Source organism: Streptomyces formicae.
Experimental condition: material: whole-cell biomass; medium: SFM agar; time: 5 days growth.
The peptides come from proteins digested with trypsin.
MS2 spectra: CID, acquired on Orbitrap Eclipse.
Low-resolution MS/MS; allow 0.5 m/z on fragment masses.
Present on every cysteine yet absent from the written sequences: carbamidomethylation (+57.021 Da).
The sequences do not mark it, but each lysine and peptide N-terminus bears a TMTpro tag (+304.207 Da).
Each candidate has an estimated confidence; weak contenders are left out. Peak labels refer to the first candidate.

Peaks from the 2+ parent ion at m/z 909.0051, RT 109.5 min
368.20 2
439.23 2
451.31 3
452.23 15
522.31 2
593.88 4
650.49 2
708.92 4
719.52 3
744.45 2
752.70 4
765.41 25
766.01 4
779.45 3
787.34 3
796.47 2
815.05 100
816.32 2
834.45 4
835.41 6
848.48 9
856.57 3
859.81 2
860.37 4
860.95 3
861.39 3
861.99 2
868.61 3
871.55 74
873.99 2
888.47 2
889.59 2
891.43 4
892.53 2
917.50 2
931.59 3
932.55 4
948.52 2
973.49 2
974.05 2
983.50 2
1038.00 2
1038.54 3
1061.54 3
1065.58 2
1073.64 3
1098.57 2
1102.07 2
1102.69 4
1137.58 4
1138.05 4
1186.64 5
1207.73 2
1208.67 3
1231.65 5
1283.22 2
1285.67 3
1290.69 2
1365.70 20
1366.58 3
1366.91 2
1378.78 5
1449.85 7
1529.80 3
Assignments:
983.50	y10
1098.57	y11
1365.70	y14
452.23	b1
719.52	b4
834.45	b5
931.59	b6
1073.64	b8
1186.64	b9
1529.80	b12
1366.58	y14 isotope
Hits:
  FPGLDPAAIDDIVLG [confident]
PTMs: only the fixed ones
Formula: C78[13C]7H134N16[15N]2O25
Calculated monoisotopic mass: 1815.9943 Da
Precursor mass error: +0.7 ppm
Matched intensity: 15%
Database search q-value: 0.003
Source protein: 3-ketoacyl-CoA thiolase, Acetyl-CoA acetyltransferase (KY5_7097, A0A291QKY9)
Neutral mass: 1815.996 Da
Peptide ends: one end was not made by the enzyme